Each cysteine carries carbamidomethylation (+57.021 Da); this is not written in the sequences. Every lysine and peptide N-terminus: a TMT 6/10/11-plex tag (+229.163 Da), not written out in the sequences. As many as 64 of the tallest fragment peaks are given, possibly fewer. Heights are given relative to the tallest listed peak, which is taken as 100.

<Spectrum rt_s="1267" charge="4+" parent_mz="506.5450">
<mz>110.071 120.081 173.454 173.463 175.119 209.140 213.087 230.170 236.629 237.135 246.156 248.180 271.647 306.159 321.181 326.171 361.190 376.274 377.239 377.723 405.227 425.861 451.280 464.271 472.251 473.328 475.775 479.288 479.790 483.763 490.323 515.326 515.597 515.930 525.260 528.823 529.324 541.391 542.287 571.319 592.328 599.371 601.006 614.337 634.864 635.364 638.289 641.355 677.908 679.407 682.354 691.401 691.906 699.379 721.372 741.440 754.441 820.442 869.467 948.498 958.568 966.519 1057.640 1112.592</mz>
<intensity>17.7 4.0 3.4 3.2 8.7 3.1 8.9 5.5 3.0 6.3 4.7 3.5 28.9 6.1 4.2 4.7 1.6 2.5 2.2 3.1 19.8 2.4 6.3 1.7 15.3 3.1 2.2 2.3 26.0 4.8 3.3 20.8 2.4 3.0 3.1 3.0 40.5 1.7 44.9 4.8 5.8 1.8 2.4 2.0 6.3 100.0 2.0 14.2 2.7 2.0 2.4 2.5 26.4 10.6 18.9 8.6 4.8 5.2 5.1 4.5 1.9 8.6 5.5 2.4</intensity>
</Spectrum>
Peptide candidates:
1) KQGEGVPDLVHVMR, probability 0.99
Modifications: only the fixed ones; Formula: C83[13C]8H153N23[15N]2O24S; Monoisotopic mass: 2022.1450 Da; Precursor error: +2.9 ppm; Intensity explained: 72%; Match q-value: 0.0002; Protein match: Protein phosphatase 1A (PPM1A, P35813); Residues: 322-335; Taxon: Homo sapiens; Observed mass: 2022.151 Da; Stretches of unproven order: K1-E4
Peak assignments: Imm-H at 110.07, y1 at 175.12, VH-CO internal at 209.14, PD internal at 213.09, cleaved tag at 230.17, VH internal at 237.14, y4(2+) at 271.65, y2 at 306.16, y5(2+) at 321.18, PDL internal at 326.17, y6(2+) at 377.72, y3 at 405.23, b4(2+) at 451.28, b5(2+) at 479.79, y8(2+) at 483.76, y4-NH3 at 525.26, b6(2+) at 529.32, y4 at 542.29, b8(2+) at 635.36, y5 at 641.36, b9(2+) at 691.91, b10(2+) at 741.44, y6 at 754.44, y7 at 869.47, b5 at 958.57, y8 at 966.52, b6 at 1057.64

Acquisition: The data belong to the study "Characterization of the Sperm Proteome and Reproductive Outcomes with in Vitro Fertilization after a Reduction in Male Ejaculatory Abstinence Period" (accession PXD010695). The material is from Homo sapiens. Sample conditions: material: sperm from semen; clinical group: normal. enzyme=trypsin. For these measurements the instrument was Orbitrap Fusion and fragmentation was done by HCD.